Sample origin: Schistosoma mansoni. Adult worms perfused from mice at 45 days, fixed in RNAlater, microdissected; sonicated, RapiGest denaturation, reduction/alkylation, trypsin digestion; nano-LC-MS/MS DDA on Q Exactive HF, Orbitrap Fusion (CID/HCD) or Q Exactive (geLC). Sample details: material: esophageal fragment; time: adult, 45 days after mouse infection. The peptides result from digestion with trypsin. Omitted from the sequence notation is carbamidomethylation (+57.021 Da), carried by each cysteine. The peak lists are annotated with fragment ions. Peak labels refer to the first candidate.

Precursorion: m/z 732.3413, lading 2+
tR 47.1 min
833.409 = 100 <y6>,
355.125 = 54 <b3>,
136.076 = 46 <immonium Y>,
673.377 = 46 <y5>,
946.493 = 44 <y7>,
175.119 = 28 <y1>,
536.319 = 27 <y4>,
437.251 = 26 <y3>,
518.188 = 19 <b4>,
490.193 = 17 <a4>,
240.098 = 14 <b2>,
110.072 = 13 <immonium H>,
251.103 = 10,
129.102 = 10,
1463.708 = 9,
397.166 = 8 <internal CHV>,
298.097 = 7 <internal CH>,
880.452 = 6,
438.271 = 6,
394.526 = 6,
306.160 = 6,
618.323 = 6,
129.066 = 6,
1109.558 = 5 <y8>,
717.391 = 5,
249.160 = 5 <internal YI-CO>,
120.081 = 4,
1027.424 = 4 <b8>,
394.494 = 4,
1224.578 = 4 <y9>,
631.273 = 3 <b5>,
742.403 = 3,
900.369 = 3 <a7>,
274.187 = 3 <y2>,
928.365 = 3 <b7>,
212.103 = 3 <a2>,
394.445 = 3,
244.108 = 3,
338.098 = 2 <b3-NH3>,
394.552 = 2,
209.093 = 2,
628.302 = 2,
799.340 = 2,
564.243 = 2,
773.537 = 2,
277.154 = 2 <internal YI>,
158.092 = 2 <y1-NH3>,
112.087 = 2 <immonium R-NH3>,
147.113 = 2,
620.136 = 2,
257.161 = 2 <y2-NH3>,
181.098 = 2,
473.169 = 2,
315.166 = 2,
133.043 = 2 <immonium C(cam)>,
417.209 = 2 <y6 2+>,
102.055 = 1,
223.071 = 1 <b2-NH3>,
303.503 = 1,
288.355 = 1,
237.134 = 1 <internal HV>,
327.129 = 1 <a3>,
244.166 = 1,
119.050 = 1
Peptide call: (pyro)-QQDYICHVYVR
Confidence: 0.99
Lower-ranked matches: none
Mods: cyclisation to pyroglutamate on the N-terminus | Precursor mass error: +1.2 ppm | Species: Schistosoma mansoni | Residues the ladder does not order: Q1-Q2